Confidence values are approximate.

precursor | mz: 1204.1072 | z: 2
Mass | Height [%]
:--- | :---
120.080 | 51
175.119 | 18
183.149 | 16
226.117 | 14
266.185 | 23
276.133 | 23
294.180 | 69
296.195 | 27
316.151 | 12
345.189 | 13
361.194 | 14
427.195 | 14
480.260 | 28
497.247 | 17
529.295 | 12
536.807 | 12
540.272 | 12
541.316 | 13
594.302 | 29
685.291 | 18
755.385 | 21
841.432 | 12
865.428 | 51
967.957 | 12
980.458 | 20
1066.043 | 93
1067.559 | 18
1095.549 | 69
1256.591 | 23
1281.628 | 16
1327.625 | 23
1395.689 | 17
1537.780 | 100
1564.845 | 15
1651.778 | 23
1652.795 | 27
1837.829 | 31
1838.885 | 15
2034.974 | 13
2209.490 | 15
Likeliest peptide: GAFPPVWN[+0.9840]PIAYLDYNNLWR, probability 80%; GAFPPVWNPIAYLDYNNLWR isolated at M+1, probability 15%
Either deamidation, or the instrument picked a heavier isotope.
Protein's organism: Homo sapiens
Fragment annotation, taking the likeliest candidate:
- 1537.780: y12
- 294.180: int PPV
- 865.428: y6
- 120.080: imm F
- 480.260: int PPVW
- 1652.795: y13
- 1256.591: y9
- 1327.625: y10
- 276.133: b3
- 755.385: b7
- 980.458: y7
- 175.119: y1
- 1838.885: y14
- 361.194: y2
- 2034.974: y16

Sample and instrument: The sample analysed here came from Homo sapiens. Recorded for this sample: strain: VCaP; material: prostate cancer cell line. The proteins had been digested by trypsin. Setup: Q Exactive Plus, HCD.